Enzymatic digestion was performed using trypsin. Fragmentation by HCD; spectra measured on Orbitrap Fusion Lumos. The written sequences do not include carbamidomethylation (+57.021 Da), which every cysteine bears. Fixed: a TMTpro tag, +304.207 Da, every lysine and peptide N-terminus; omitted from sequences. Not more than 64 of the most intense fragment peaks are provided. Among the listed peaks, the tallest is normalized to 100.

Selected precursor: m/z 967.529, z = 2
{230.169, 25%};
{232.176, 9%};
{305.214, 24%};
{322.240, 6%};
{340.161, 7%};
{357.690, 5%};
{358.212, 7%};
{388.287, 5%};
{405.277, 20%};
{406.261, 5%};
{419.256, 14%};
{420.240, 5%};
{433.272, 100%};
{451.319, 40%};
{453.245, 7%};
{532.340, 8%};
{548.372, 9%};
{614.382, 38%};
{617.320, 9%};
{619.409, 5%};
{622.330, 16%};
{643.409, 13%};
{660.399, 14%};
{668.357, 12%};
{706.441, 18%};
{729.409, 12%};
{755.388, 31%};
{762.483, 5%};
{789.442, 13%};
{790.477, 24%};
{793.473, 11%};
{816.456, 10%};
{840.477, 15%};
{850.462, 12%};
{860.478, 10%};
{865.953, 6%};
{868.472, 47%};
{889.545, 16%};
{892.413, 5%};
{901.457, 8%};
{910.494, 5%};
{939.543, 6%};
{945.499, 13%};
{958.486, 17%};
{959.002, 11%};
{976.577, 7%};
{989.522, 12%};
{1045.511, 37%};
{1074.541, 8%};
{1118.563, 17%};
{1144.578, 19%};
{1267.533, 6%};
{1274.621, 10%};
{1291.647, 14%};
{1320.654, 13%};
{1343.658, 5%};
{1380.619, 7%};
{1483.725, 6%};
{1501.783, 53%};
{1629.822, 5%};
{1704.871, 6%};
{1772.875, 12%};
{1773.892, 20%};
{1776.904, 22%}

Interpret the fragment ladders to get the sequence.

The precursor m/z of 967.529 at charge 2+ translates to a neutral mass of 1933.043 Da.

Starting from water plus a proton (19.018), the y series reads from the C-terminus:
y1 451.319: +432.301 = K(+304.21)
y2 614.382: +163.063 = Y
y3 729.409: +115.027 = D
y5 901.457: +172.048 = a gap that fits D + G (order open)
y6 958.486: +57.029 = G
y7 1045.511: +87.025 = S
y8 1144.578: +99.067 = V
y9 1291.647: +147.069 = F
y11 1501.783: +210.136 = a gap that fits L/I + P (order open)
Remaining mass between the last y ion and MH+: 432.27 = Q with the terminal +304.21

The b ladder begins at 1.007 (a proton) and is read from the N-terminus:
b1 433.272: +432.265 = Q with the terminal +304.21
b3 643.409: +210.137 = a gap that fits L/I + P (order open)
b4 790.477: +147.068 = F
b5 889.545: +99.068 = V
b6 976.577: +87.032 = S
b 1483.725: +507.148 = an unassigned stretch
Taking water and the last b ion from MH+ leaves 432.32 = K(+304.21)

Partial sequence: Q[gap 210.137]FVSG[gap 172.048]DYK.

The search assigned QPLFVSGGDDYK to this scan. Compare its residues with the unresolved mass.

- PL: calculated 210.137, observed 210.137
- GD: calculated 172.048, observed 172.048
Peptide mass: 1933.044 Da (calculated).

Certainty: very high, 99%
Fragment annotation: b1 433.272, y11 1501.783, y1 451.319, y2 614.382, y7 1045.511, intact tag 305.214, b4 790.477, a1 405.277, y8 1144.578, y6 958.486, b5 889.545, y9 1291.647, b3 643.409, y3 729.409, y9-NH3 1274.621, y5 901.457, b6 976.577, internal PLF 358.212, b11 1483.725, a4 762.483